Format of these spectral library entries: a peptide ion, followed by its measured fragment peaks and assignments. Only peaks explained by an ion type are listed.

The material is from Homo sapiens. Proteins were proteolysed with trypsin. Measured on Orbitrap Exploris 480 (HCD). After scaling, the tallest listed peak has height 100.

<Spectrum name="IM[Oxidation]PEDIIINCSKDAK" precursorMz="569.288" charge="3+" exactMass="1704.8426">
<mzs>129.102 130.087 147.113 197.128 201.124 218.150 261.126 333.177 651.325 715.331 723.374 765.356 878.443 991.522 1219.644</mzs>
<intensities>100 13 31 19 33 25 19 13 16 13 21 36 30 25 13</intensities>
<ion>"y1-H2O" "y1-NH3" "y1" "b2-CH4SO" "y2-NH3" "y2" "b2" "y3" "y6" "b6" "y13++" "y7" "y8" "y9" "y11"</ion>
</Spectrum>
Probability: 0.99

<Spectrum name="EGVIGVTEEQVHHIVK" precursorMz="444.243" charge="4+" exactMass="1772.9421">
<mzs>129.102 130.086 147.113 187.072 246.182 330.166 381.211 428.253 438.232 456.246 486.274 487.276 495.281 496.326 550.798 559.802 610.324 633.381 732.449 989.554</mzs>
<intensities>100 35 56 16 21 11 13 13 16 12 12 13 17 23 14 12 30 42 40 13</intensities>
<ion>"y1-H2O" "y1-NH3" "y1" "b2" "y2" "internal VTE" "b4-H2O" "a5" "b5-H2O" "b5" "y8-H2O++" "internal VHHI" "y8++" "y4" "y9-H2O++" "y9++" "y10++" "y5" "y6" "y8"</ion>
</Spectrum>
Probability: 0.99